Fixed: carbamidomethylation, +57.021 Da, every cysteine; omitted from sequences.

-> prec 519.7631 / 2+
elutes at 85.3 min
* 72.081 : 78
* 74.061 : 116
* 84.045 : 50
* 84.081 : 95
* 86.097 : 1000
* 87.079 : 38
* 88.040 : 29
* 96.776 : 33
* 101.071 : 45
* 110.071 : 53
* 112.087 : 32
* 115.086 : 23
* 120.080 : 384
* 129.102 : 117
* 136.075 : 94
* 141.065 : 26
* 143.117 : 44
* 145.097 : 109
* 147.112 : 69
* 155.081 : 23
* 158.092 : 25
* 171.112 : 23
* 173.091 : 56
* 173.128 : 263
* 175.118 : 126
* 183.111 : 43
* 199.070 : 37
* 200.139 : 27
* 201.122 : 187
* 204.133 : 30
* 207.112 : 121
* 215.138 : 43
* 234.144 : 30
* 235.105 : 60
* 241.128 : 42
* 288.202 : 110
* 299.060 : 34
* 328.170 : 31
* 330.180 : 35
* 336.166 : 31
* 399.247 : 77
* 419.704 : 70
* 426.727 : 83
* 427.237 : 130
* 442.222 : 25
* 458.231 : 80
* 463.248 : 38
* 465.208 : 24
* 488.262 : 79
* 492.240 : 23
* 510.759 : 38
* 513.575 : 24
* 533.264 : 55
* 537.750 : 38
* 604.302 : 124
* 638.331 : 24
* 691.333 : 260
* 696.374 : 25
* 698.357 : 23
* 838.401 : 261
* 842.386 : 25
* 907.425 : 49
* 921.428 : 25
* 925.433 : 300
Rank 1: ISFSANNASK (confident)
Theoretical neutral mass: 1037.5142 Da
Mass error: -2.4 ppm
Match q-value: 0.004
Precursor neutral mass: 1037.512 Da
Ions assigned: 84.08: imm K-NH3; 86.10: imm L/I; 120.08: imm F; 129.10: y1-H2O; 147.11: y1; 173.13: a2; 183.11: b2-H2O; 201.12: b2; 207.11: internal SF-CO; 234.14: y2; 235.11: internal SF; 330.18: b3-H2O; 419.70: y8++; 510.76: parent-H2O++; 533.26: y5; 604.30: y6; 691.33: y7; 838.40: y8; 907.43: y9-H2O; 925.43: y9

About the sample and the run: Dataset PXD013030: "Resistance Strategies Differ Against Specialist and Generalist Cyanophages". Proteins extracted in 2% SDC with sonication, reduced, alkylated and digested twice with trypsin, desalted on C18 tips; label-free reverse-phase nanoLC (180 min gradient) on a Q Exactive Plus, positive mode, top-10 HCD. The sample: organism: Synechococcus; treatment: cyanophage infection. Proteins were cut into peptides with trypsin. Peptides were fragmented with HCD.